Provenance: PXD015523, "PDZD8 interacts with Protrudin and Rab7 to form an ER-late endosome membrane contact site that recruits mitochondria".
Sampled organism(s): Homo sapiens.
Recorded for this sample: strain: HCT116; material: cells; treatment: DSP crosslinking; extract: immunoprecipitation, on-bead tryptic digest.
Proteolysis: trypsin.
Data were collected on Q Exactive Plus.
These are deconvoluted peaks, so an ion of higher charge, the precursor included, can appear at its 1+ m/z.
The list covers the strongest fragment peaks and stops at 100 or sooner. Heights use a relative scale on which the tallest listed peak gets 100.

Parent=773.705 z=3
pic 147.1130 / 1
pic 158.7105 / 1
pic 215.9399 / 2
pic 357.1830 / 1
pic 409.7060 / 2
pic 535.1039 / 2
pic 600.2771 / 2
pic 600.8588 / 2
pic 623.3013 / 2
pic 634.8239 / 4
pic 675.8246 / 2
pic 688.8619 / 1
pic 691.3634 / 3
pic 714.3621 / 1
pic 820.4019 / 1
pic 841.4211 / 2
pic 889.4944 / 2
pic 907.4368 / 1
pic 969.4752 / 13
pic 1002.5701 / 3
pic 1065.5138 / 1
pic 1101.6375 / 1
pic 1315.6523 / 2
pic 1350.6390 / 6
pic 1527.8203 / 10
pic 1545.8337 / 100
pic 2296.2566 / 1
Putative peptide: REEGQLQQPSTSASEGGGLMTR, probable, 90%
Chemical formula: C92H155N31O37S; Bond coverage: 8 of 21; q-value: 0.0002; Source protein: Probable E3 ubiquitin-protein ligase HERC1 (HERC1, Q15751); Residues: 1467-1488; Species: Homo sapiens; Measured neutral mass: 2318.093 Da; Order not shown by the fragments: R1-Q5, P9-T11, S12-A13, G16-R22
Peak labels: 691.3634 -> y7; 820.4019 -> y8; 907.4368 -> y9; 1065.5138 -> y11; 1350.6390 -> y14; 675.8246 -> y14²⁺; 600.2771 -> b5; 357.1830 -> b6²⁺; 841.4211 -> b7; 969.4752 -> b8